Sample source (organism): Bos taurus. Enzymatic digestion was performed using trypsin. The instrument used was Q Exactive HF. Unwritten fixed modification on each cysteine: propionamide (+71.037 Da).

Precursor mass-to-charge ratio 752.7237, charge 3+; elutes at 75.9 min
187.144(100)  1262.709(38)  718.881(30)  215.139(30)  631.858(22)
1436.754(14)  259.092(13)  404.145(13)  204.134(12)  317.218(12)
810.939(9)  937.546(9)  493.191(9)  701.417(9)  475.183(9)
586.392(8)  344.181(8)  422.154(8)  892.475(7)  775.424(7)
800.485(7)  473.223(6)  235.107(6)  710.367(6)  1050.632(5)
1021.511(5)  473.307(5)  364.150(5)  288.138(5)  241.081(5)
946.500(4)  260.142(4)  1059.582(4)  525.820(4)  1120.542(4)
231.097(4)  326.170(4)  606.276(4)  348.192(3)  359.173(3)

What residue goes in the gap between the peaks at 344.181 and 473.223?
Observed difference: 129.042. Matching residue: glutamate (E). Residue mass: 129.043.

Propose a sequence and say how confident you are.
TIEEYAICPDLHVDLGVLGK
Confidence: confident

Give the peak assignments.
187.144 = a2, 204.134 = y2, 215.139 = b2, 231.097 = internal-EE-CO, 235.107 = internal-YA, 241.081 = internal-EE-H2O, 259.092 = internal-EE, 260.142 = internal-IC-CO, 288.138 = internal-IC, 317.218 = y3, 326.170 = b3-H2O, 344.181 = b3, 348.192 = internal-YAI, 359.173 = internal-AIC, 364.150 = internal-EYA, 404.145 = internal-EEY-H2O, 422.154 = internal-EEY, 473.223 = b4, 473.307 = y5, 493.191 = internal-EEYA, 525.820 = y10²⁺, 586.392 = y6, 631.858 = y12²⁺, 701.417 = y7, 710.367 = y13-NH3²⁺, 718.881 = y13²⁺, 775.424 = y14²⁺, 800.485 = y8, 810.939 = y15²⁺, 892.475 = y16²⁺, 937.546 = y9, 1021.511 = y18²⁺, 1050.632 = y10, 1262.709 = y12, 1436.754 = y13

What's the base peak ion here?
m/z 187.144 is identified as a2, representing the first 2 residues (TI), charge 1+, minus CO.

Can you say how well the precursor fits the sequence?
The m/z should be 752.7242 in theory, so the error is -0.7 ppm.

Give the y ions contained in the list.
y2, y3, y5, y6, y7, y8, y9, y10, y12, y13, y14, y15, y16 and y18.

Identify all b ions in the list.
b2, b3 and b4.